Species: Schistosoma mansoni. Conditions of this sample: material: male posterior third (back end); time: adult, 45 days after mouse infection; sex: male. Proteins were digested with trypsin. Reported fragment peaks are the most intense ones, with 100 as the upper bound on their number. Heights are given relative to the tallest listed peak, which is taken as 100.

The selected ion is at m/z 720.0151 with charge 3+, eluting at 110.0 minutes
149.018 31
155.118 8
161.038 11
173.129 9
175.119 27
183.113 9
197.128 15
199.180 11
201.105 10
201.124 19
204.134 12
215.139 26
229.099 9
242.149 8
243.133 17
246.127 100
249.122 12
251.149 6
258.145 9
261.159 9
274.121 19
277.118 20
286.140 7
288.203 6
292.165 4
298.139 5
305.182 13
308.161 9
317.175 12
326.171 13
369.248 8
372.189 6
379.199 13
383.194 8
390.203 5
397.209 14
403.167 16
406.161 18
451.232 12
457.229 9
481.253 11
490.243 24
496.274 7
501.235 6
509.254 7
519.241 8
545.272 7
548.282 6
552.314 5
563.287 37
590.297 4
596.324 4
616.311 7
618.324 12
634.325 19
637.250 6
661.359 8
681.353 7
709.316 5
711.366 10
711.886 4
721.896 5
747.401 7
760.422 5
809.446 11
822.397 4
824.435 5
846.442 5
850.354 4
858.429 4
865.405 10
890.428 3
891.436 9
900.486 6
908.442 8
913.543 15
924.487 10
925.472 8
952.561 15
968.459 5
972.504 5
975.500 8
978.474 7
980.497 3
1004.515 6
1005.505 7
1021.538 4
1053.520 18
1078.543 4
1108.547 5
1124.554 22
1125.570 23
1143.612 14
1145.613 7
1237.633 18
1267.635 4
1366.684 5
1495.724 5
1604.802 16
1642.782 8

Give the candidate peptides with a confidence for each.
C(cam)IELFEEIAEDKENYKK (0.99)

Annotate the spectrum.
552.314 y4 | 681.353 y5 +E | 809.446 y6 +K | 924.487 y7 +D | 1053.520 y8 +E | 1124.554 y9 +A | 1237.633 y10 +I | 1366.684 y11 +E | 1495.724 y12 +E | 1642.782 y13 +F | 274.121 b2 +C(cam)I | 403.167 b3 +E | 246.127 a2 | 372.189 KEN internal | 390.203 ELF internal | 406.161 FEE internal | 519.241 ELFE internal

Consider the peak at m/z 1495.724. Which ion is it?
Peak at m/z 1495.724, assigned y12: the last 12 residues (EEIAEDKENYKK), charge 1+.

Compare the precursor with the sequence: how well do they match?
The error is -3.0 ppm, given a calculated m/z of 720.0173.